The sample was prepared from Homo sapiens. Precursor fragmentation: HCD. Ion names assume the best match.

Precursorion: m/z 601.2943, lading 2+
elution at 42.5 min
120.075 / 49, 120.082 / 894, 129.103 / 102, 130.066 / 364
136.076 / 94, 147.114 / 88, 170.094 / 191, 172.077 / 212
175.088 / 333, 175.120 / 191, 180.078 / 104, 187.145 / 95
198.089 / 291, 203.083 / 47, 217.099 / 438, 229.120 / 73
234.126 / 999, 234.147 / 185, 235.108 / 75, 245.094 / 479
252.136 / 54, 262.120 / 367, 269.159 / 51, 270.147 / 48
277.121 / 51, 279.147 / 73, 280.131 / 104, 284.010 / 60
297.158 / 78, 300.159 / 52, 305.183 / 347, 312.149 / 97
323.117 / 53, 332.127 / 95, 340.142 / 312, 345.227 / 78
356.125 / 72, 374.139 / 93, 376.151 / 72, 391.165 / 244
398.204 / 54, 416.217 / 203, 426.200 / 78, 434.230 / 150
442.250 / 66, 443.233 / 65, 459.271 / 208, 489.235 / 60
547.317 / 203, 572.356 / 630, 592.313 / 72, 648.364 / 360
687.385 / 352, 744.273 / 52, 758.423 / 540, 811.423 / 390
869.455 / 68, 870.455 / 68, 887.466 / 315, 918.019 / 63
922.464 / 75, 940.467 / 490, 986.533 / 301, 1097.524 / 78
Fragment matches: 147.114 y1+ +K, 234.147 y2+ +S, 305.183 y3+ +A, 434.230 y4+ +E, 547.317 y5+ +L, 648.364 y6+ +T, 811.423 y7+ +Y, 940.467 y8+ +E, 262.120 b2+ +NF, 391.165 b3+ +E, 129.103 y1-H2O+, 416.217 y4-H2O+, 922.464 y8-H2O+, 245.094 b2-NH3+, 374.139 b3-NH3+, 234.126 a2+, 277.121 int. FE, 120.082 immonium F, 136.076 immonium Y
Call: NFEYTLEASK 99%
Chemical formula: C54H80N12O19; Precursor error: +6.5 ppm; Explained intensity: 46%; Protein match: Grainyhead-like protein 1 homolog (GRHL1, Q9NZI5); Position in protein: 251-260; Observed mass: 1200.574 Da